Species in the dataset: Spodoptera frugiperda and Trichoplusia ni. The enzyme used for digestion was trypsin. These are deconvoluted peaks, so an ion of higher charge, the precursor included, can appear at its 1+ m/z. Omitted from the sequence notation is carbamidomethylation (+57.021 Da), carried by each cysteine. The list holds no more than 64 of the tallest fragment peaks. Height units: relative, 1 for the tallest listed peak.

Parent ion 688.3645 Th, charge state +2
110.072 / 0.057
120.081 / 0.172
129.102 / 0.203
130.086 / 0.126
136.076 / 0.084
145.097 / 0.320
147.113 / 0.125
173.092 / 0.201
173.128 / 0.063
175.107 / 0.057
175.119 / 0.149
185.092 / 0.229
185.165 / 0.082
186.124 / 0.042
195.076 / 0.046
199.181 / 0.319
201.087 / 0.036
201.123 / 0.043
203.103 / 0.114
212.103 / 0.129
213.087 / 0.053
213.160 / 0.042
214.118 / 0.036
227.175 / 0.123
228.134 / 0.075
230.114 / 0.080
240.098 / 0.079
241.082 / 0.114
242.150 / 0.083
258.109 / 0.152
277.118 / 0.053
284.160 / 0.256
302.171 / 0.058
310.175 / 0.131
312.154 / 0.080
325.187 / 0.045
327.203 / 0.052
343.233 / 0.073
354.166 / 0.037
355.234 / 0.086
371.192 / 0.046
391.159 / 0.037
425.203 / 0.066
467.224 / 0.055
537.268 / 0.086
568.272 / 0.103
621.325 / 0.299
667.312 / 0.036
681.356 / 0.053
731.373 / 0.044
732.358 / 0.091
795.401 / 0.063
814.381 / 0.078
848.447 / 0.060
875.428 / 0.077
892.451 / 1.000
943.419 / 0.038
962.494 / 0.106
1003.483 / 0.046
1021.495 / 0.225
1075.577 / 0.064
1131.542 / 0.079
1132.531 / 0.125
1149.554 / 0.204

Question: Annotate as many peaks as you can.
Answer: 175.119 (y1 +R); 467.224 (y3 +YE); 568.272 (y4 +T); 681.356 (y5 +L); 795.401 (y6 +N); 892.451 (y7 +P); 1021.495 (y8 +E); 1149.554 (y9 +Q); 227.175 (b2 +LL); 355.234 (b3 +Q); 875.428 (y7-NH3); 1003.483 (y8-H2O); 1131.542 (y9-H2O); 1132.531 (y9-NH3); 199.181 (a2); 325.187 (int PNL); 371.192 (int LQE); 136.076 (Imm-Y)

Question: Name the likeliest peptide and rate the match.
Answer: LLQEPNLTYER
Confidence in the match: 99%

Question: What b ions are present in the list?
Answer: b2 and b3.

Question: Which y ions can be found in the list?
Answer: y1, y3, y4, y5, y6, y7, y8 and y9.